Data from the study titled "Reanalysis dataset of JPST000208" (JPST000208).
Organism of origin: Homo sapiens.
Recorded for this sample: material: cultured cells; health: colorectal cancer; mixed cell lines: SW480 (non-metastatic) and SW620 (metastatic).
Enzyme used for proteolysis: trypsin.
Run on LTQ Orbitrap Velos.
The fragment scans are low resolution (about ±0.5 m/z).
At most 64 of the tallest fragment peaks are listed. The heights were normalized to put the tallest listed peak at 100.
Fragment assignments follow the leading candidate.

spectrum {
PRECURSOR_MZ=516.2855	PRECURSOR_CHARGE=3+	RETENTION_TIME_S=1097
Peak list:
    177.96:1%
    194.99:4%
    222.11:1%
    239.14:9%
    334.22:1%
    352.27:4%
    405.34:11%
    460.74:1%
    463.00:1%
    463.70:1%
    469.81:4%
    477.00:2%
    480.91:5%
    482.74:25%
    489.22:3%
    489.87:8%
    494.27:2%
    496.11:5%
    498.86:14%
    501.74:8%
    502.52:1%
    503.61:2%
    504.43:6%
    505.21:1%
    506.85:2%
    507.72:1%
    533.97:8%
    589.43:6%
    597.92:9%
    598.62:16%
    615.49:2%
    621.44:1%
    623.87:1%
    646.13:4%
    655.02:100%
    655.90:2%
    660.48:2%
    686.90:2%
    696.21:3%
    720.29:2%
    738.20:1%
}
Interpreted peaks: 239.14 b2 | 352.27 b3 | 405.34 y6 2+ | 469.81 y7 2+ | 482.74 y11 3+ | 494.27 y3 | 533.97 y8 2+ | 589.43 y9-H2O 2+ | 598.62 y9 2+ | 655.02 y10 2+ | 686.90 b11 2+ | 696.21 y5 | 720.29 b6-H2O
Sequence: THLEKEITTYRR (99%)
PTMs: none | Molecular formula: C67H111N21O21 | Calculated mass: 1545.8263 Da | Bonds covered: 9 of 11 | Organism: Homo sapiens | Residues the ladder does not order: Y10-R11